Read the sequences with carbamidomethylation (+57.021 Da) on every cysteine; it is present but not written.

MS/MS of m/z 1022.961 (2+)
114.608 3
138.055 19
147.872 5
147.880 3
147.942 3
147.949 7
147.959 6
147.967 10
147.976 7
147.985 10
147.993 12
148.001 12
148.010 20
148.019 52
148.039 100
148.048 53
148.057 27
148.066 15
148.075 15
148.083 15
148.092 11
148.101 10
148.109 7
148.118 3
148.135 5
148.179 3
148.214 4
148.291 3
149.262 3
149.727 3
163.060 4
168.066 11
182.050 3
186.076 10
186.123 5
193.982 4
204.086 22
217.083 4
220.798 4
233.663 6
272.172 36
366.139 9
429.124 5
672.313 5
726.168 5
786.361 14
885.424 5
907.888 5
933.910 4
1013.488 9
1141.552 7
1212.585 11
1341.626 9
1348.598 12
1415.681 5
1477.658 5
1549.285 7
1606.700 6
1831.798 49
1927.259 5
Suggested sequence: SELQDMEAQQVNEAESAR(+10)
Probability correct: 0.90
Formula: C74[13C]6H131N21[15N]4O35S
Share of listed intensity explained: 9%
Bond coverage: 8 of 17
Source protein: Golgin subfamily A member 5 (GOLGA5, Q8TBA6)
Explained peaks: y7 (786.361), y11 (1212.585), y9 (1013.488), y12 (1341.626), y10 (1141.552), y8 (885.424), y6 (672.313), b2 (217.083)

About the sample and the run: Sample: Homo sapiens. Conditions of this sample: strain: Jurkat T cells with heavy-labelled Raji B cells; material: PD-1-OST affinity-purified complexes from cell lysate; extract: Strep-Tactin affinity purification. Digest: trypsin. MS used: Orbitrap Fusion Lumos. These are deconvoluted peaks, so an ion of higher charge, the precursor included, can appear at its 1+ m/z.